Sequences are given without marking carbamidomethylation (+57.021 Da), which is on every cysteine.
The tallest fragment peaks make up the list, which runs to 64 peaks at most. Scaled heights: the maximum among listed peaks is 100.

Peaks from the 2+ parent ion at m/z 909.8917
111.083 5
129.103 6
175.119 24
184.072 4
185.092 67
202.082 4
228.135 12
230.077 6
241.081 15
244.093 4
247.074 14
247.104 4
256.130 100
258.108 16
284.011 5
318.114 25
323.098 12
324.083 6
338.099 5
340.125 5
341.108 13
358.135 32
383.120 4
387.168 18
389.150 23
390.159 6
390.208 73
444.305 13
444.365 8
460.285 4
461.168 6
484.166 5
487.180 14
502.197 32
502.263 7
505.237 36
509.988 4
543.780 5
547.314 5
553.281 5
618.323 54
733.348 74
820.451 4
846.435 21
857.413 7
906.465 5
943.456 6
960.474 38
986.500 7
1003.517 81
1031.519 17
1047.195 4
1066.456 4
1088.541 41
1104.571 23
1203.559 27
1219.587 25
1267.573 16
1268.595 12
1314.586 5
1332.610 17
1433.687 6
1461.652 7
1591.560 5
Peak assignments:
- 175.119: y1 +R
- 390.208: y3 +SQ
- 505.237: y4 +D
- 618.323: y5 +L
- 733.348: y6 +D
- 846.435: y7 +I
- 960.474: y8 +N
- 1031.519: y9 +A
- 1088.541: y10 +G
- 1203.559: y11 +D
- 1332.610: y12 +E
- 1461.652: y13 +E
- 230.077: b2 +ND
- 358.135: b3 +Q
- 487.180: b4 +E
- 943.456: y8-NH3
- 1314.586: y12-H2O
- 340.125: b3-H2O
- 341.108: b3-NH3
- 202.082: a2
- 228.135: int NI
- 244.093: int DQ
- 258.108: int QE
Suggested sequence: NDQEEDGANIDLDSQR, near certain, 99%
Mods: none; Formula: C70H111N23O34; Mass error: +1.4 ppm; Intensity explained: 47%; From protein: 26S proteasome regulatory subunit 6A (PSMC3, P17980); Protein positions: 102-117

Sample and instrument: Taxon: Homo sapiens. How were the ions fragmented? By HCD.